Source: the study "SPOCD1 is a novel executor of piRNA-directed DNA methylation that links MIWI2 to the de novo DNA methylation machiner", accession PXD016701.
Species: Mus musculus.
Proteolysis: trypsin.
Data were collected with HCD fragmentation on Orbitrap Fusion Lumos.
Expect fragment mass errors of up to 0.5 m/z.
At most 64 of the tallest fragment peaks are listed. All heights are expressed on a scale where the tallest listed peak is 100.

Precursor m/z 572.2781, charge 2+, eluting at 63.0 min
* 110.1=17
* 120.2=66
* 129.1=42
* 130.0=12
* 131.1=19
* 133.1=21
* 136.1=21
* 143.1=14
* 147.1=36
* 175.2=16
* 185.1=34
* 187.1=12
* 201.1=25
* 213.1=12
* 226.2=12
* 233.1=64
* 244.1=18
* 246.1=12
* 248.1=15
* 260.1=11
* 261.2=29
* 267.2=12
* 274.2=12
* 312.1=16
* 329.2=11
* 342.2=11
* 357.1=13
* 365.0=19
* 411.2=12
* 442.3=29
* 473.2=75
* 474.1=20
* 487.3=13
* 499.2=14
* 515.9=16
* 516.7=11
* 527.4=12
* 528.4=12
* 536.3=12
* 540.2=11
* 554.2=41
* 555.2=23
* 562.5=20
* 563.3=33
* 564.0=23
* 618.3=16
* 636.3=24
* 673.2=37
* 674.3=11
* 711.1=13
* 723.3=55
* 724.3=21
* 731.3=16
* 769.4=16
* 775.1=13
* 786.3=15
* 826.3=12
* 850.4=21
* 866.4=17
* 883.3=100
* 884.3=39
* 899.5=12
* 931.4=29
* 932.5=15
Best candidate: LFC[Carbamidomethyl]SYPQTK
Estimated confidence: confident, 99%
PTMs: carbamidomethylation on C3
Elemental formula: C52H78N12O15S
Theoretical neutral mass: 1142.5430 Da
Precursor error: -1.2 ppm
Intensity explained: 48%
Backbone bonds with an ion: 7 of 8
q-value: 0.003
Measured neutral mass: 1142.542 Da
Fragment annotation:
m/z 147.1: y1
m/z 248.1: y2
m/z 473.2: y4
m/z 636.3: y5
m/z 723.3: y6
m/z 883.3: y7
m/z 442.3: y7^2
m/z 515.9: y8^2
m/z 261.2: b2
m/z 129.1: y1-18
m/z 618.3: y5-18
m/z 233.1: a2
m/z 563.3: precursor-18^2
m/z 120.2: Imm-F
m/z 136.1: Imm-Y
m/z 474.1: y4 M+1
m/z 724.3: y6 M+1
m/z 884.3: y7 M+1